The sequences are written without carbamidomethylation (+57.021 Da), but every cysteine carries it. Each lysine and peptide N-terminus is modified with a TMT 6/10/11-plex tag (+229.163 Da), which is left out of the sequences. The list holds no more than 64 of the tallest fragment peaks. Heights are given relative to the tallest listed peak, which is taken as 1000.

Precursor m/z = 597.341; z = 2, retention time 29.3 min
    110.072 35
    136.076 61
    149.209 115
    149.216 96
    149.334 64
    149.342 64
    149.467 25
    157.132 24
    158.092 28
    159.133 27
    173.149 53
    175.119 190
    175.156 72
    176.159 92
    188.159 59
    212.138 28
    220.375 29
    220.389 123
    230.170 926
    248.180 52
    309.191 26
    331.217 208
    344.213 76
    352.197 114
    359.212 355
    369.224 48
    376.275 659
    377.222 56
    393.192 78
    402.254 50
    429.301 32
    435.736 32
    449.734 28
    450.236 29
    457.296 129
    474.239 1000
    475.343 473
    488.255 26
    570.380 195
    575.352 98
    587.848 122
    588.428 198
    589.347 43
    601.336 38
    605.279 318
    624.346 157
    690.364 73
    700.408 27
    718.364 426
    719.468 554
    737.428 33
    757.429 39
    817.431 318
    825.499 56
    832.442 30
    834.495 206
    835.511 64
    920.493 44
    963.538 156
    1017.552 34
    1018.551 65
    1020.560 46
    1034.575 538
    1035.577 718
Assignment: EELVGYVR, 90%
Molecular formula: C51[13C]4H89N12[15N]O16 | Calculated monoisotopic mass: 1192.6655 Da | Matched intensity: 19%
Fragment matches: immonium Y = 136.076 | y1-NH3 = 158.092 | y1 = 175.119 | intact tag = 230.170 | a1 = 331.217 | b1 = 359.212 | b2 = 488.255 | b3 = 601.336 | b4 = 700.408 | b5 = 757.429 | b6 = 920.493

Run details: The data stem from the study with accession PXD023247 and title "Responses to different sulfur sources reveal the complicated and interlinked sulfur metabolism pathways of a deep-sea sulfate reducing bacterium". Taxonomy: Oceanidesulfovibrio marinus. Sample conditions: run type: fraction series; strain: CS1; material: cells. The peptides come from proteins digested with trypsin. The spectra come from Q Exactive Plus, and fragmentation was by HCD.